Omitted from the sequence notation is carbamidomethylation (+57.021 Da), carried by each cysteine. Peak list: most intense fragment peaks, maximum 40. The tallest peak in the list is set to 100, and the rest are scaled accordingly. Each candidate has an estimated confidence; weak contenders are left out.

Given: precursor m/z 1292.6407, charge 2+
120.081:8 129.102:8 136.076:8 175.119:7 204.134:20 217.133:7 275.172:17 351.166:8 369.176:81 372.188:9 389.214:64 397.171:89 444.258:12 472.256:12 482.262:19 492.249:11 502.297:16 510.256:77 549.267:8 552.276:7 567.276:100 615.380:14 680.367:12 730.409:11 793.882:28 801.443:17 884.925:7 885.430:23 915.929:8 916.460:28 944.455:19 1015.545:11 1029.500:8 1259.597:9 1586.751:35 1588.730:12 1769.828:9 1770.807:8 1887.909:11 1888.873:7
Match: ENGILGLGPFPTEDEVDADLINAGK
Chance of being right: 0.95
Formula: C113H178N28O41
Monoisotopic mass: 2583.2704 Da
Precursor mass error: -1.4 ppm
Explained intensity: 72%
Protein's organism: Homo sapiens
Annotated peaks:
imm. F 120.081
y(1)-H2O 129.102
y(2) 204.134
y(3) 275.172
y(4)-NH3 372.188
y(4) 389.214
b(4)-NH3 397.171
y(5) 502.297
b(5)-NH3 510.256
b(6)-NH3 567.276
y(6) 615.380
b(7)-NH3 680.367
y(7) 730.409
y(15)++ 793.882
y(8) 801.443
y(17)++ 915.929
y(9) 916.460
y(18)++ 944.455
y(10) 1015.545
y(20)++ 1029.500
y(12) 1259.597
y(15) 1586.751
y(18) 1887.909

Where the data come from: organism=Homo sapiens. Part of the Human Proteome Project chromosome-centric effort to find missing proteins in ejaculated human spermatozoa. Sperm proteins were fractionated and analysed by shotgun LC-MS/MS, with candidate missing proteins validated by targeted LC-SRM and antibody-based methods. Peptides were fragmented with HCD.